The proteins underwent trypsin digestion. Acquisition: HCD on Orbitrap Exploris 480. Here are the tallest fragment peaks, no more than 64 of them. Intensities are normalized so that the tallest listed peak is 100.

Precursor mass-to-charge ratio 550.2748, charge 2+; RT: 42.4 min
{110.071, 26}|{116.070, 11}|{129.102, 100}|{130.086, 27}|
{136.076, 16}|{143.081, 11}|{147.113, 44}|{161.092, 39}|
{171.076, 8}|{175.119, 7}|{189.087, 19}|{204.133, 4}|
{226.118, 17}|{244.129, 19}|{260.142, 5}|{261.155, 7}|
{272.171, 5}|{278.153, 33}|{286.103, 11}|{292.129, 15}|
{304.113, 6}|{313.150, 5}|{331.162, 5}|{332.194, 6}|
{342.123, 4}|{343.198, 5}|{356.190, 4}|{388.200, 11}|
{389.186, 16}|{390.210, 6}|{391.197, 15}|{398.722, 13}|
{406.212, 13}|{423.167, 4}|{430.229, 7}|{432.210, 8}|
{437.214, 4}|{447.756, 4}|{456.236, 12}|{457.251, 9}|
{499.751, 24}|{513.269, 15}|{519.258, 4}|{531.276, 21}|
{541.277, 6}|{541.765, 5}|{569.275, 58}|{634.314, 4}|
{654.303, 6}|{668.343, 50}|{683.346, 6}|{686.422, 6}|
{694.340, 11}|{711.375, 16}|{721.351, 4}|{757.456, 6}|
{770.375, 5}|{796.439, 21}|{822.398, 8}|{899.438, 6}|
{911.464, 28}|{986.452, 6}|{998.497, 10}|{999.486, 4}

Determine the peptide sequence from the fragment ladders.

Precursor: m/z 550.2748; charge: 2+; neutral mass: 1098.535 Da.

y series from the C-terminal end, starting value H2O + H+ (19.018):
y1 147.113: +128.095 = K
y2 278.153: +131.040 = M
y3 406.212: +128.059 = Q
y4 569.275: +163.063 = Y
y5 668.343: +99.068 = V
y6 796.439: +128.096 = K
y7 911.464: +115.025 = D
y8 998.497: +87.033 = S
Whole peptide (MH+) minus the last y ion: 101.05 = T

The b-ion series, read from the N-terminus, with a start of 1.007 (one proton):
b2 189.087: +188.080 = a gap that fits G + M, or S + T (order open)
b3 304.113: +115.026 = D
b4 432.210: +128.097 = K
b5 531.276: +99.066 = V
b6 694.340: +163.064 = Y
b7 822.398: +128.058 = Q
From the end of the b ladder to the whole peptide (MH+, less water): 259.13 = a gap that fits K + M (order open)

We match the spectrum to TSDKVYQMK, calculated mass 1098.538 Da.

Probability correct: 0.99
Assigned peaks: [(129.102, "y1-H2O"), (569.275, "y4"), (668.343, "y5"), (147.113, "y1"), (161.092, "a2"), (278.153, "y2"), (911.464, "y7"), (130.086, "y1-NH3"), (499.751, "y8^2+"), (796.439, "y6"), (531.276, "b5"), (244.129, "int. DK"), (189.087, "b2"), (136.076, "imm(Y)"), (389.186, "y3-NH3"), (292.129, "int. YQ"), (391.197, "int. VYQ"), (513.269, "b5-H2O"), (398.722, "y6^2+"), (406.212, "y3"), (456.236, "y7^2+"), (388.200, "y3-H2O"), (286.103, "b3-H2O"), (694.340, "b6"), (998.497, "y8"), (432.210, "b4"), (171.076, "b2-H2O"), (822.398, "b7"), (430.229, "int. SDKV"), (304.113, "b3"), (390.210, "y6-NH3^2+"), (260.142, "y2-H2O"), (313.150, "int. SDK-H2O"), (541.765, "parent-NH3^2+"), (343.198, "int. DKV"), (331.162, "int. SDK"), (423.167, "int. YQM")]
Another precursor seems to contribute: M[+15.9949]GHAGAIIAGGK [z=2] - y2 204.133, y3 261.155, y4 332.194, b3 342.123, b7 654.303, y8 686.422, y9 757.456